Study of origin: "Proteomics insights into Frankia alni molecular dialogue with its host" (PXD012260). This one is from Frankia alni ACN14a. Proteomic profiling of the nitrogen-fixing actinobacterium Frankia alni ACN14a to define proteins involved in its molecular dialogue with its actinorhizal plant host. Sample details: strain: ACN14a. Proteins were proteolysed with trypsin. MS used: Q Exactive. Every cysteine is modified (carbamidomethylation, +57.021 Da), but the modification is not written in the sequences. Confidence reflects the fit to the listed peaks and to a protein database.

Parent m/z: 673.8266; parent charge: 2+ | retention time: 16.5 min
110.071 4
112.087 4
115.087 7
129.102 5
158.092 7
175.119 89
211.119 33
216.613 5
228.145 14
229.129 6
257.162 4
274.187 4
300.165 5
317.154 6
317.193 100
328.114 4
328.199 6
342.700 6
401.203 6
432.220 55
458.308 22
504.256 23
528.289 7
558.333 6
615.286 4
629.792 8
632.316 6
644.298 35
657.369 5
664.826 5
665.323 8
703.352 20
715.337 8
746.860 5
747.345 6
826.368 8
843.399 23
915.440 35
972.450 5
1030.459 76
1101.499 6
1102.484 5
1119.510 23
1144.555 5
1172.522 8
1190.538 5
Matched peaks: 175.12 -> y1 +R | 317.19 -> y3 +AA | 432.22 -> y4 +D | 644.30 -> y6 +PD | 715.34 -> y7 +A | 843.40 -> y8 +Q | 972.45 -> y9 +E | 1119.51 -> y10 +F | 228.15 -> b2 +AR | 504.26 -> b4 +FE | 632.32 -> b5 +Q | 703.35 -> b6 +A | 915.44 -> b8 +PD | 1030.46 -> b9 +D | 1101.50 -> b10 +A | 1172.52 -> b11 +A | 158.09 -> y1-NH3 | 229.13 -> y2-NH3 | 300.17 -> y3-NH3 | 826.37 -> y8-NH3 | 1102.48 -> y10-NH3 | 629.79 -> y11-NH3^2 | 211.12 -> b2-NH3 | 615.29 -> b5-NH3 | 664.83 -> parent-H2O^2 | 328.11 -> internal PDD | 112.09 -> immonium R-NH3 | 665.32 -> parent-H2O^2 13C
Match: ARFEQAPDDAAR
Posterior probability: 99%
Also possible: none found
Modifications: none
Monoisotopic mass: 1345.6375 Da
Precursor mass error: +0.9 ppm
Matched intensity: 85%
Bond coverage: 9 of 11
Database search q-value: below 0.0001
Protein match: Deoxyguanosinetriphosphate triphosphohydrolase (FRAAL2024, Q0RP60)
Stretches of unproven order: A1-R2, P7-D8